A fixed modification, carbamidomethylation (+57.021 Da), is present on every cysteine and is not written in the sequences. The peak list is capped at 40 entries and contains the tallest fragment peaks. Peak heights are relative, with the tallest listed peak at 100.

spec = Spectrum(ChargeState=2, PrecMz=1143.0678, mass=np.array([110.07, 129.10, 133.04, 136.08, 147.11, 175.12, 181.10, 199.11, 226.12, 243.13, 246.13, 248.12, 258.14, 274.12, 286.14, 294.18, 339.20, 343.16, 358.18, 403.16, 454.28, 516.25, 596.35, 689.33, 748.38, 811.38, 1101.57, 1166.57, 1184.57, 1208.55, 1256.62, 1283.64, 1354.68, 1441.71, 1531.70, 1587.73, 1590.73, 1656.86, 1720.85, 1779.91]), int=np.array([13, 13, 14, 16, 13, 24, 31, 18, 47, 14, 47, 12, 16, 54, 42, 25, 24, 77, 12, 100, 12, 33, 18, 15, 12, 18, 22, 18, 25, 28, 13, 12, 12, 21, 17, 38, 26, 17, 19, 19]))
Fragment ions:
147.11 y1 +K
454.28 y4 +HGL
596.35 y6 +AA
1184.57 y11
1283.64 y12 +V
1354.68 y13 +A
1441.71 y14 +S
1779.91 y17 +PQL
286.14 b3 +(fo)-TGV
343.16 b4 +G
129.10 y1-H2O
1166.57 y11-H2O
258.14 a3
339.20 int. PQL
403.16 int. IEC
110.07 Imm-H
133.04 Imm-C(cam)
136.08 Imm-Y
Best match: (fo)-TGVGYPQLSAVIECADAAHGLK
Match probability: 0.40
Not ruled out: other, probability 0.60
Observed mass: 2284.121 Da

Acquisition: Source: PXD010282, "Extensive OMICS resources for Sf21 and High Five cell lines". Organisms in this study: Spodoptera frugiperda and Trichoplusia ni. Sample conditions: strain: Sf21; material: cells; extract: tryptic peptides, high pH reversed-phase prefractionated; method: MaxQuant Andromeda peak list, HCD FTMS. Proteolysis was carried out with trypsin. Processing: isotope clusters collapsed and converted to charge 1; other peaks left as measured.